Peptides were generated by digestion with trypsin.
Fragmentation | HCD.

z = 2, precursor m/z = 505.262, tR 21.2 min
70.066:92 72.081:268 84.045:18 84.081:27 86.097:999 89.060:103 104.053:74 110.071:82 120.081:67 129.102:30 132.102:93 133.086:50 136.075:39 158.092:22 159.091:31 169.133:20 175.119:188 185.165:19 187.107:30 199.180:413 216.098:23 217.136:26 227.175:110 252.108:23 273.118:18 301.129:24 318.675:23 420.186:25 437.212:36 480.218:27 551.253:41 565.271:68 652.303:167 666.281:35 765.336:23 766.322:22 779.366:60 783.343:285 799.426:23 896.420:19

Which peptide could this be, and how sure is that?
1) LIMSGAFDR, probability 99%

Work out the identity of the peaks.
  86.097 immonium L/I
  104.053 immonium M
  120.081 immonium F
  158.092 y1-NH3
  175.119 y1
  199.180 a2
  216.098 int. SGA
  227.175 b2
  273.118 y2-NH3
  420.186 y3-NH3
  437.212 y3
  565.271 y5
  652.303 y6
  765.336 y7-H2O
  766.322 y7-NH3
  783.343 y7
  896.420 y8